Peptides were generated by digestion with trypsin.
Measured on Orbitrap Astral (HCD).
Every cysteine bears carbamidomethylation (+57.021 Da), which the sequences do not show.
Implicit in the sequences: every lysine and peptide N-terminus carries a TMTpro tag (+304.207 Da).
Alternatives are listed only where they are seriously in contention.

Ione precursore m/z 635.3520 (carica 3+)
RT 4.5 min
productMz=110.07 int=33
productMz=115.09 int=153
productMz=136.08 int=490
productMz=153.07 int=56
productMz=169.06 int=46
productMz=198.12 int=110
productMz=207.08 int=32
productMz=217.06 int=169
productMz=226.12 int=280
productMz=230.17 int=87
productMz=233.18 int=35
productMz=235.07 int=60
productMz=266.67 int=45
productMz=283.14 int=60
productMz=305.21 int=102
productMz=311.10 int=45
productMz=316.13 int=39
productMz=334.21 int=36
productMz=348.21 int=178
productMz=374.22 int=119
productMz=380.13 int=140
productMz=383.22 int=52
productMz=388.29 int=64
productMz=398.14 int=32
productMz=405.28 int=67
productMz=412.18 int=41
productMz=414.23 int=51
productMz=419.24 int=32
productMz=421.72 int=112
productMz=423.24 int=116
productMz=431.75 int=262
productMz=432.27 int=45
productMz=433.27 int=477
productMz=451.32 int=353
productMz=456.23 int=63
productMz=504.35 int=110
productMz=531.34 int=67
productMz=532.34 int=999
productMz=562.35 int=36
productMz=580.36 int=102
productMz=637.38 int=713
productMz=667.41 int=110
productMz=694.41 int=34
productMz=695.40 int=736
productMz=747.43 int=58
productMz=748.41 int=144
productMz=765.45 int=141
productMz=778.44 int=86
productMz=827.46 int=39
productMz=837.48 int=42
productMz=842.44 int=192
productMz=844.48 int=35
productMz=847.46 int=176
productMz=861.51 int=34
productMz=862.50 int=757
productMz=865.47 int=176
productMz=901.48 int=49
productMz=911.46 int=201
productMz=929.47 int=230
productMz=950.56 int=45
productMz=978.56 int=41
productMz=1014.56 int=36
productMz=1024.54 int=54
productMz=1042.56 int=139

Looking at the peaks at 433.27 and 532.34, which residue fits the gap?
The spacing comes out at 99.07. That corresponds to valine (V), residue mass 99.07.

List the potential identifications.
QVYM(+15.99)SLPQGEK (99%)

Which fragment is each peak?
y1 at 451.32, y2 at 580.36, y3 at 637.38, y4 at 765.45, y4²⁺ at 383.22, y5 at 862.50, y5²⁺ at 431.75, b1 at 433.27, b2 at 532.34, b3 at 695.40, b4 at 842.44, b5 at 929.47, b6 at 1042.56, y2-H2O at 562.35, y4-H2O at 747.43, y4-NH3 at 748.41, y4-H2O²⁺ at 374.22, y5-H2O at 844.48, y5-NH3²⁺ at 423.24, b4-CH4SO at 778.44, b5-CH4SO at 865.47, b5-H2O at 911.46, b6-CH4SO at 978.56, b6-H2O at 1024.54, a1 at 405.28, a2 at 504.35, a3 at 667.41, a6 at 1014.56, internal-PQ-CO at 198.12, internal-M(+15.99)S-CO at 207.08, internal-M(+15.99)S-H2O at 217.06, internal-PQ at 226.12, internal-M(+15.99)S at 235.07, internal-PQG at 283.14, internal-YM(+15.99) at 311.10, internal-YM(+15.99)S-H2O at 380.13, internal-YM(+15.99)S at 398.14, internal-PQGE at 412.18, Y immonium at 136.08, intact tag at 305.21

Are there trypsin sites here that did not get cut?
Zero.

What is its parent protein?
Glutamine synthetase (GLUL, P15104), residues 15 to 25.